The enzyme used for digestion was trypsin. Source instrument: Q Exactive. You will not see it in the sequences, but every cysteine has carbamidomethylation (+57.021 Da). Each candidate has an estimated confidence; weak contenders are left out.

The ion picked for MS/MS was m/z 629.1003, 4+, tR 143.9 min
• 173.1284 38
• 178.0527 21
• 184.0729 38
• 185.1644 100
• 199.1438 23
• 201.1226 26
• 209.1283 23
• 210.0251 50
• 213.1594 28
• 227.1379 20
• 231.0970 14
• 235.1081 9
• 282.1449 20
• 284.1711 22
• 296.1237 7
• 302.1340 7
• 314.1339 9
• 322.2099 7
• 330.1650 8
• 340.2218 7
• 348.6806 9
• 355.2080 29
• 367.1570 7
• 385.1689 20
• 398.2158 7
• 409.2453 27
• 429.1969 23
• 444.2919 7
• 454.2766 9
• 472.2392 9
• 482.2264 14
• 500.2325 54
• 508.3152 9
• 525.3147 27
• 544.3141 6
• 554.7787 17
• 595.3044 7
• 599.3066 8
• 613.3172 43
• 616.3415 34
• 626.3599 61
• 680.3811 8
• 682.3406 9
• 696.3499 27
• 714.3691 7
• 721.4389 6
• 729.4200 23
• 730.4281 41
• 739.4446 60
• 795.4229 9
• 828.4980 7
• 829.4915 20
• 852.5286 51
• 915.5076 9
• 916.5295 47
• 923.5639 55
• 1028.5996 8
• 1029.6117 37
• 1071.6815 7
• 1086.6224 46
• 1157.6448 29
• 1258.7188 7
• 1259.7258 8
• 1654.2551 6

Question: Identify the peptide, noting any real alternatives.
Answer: LVPTTEAITVETTAYALLTAVAHK
Probability correct: 99%

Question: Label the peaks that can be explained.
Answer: 185.1644 (a2); 213.1594 (b2); 284.1711 (y2); 302.1340 (internal TEA); 330.1650 (internal TVE); 355.2080 (y3); 429.1969 (internal PTTE); 454.2766 (y4); 500.2325 (internal PTTEA); 525.3147 (y5); 613.3172 (internal PTTEAI); 626.3599 (y6); 680.3811 (y13(2+)); 721.4389 (y7-H2O); 739.4446 (y7); 852.5286 (y8); 923.5639 (y9); 1086.6224 (y10); 1258.7188 (y12); 1259.7258 (y12+i)

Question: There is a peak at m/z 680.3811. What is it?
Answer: m/z 680.3811 is assigned as y13(2+), that is, the last 13 residues (TTAYALLTAVAHK), charge 2+.

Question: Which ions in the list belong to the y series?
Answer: y2, y3, y4, y5, y6, y7, y8, y9, y10, y12 and y13.

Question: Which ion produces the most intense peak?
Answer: The peak at m/z 185.1644 is assigned to a2, which represents the first 2 residues (LV), charge 1+, minus CO.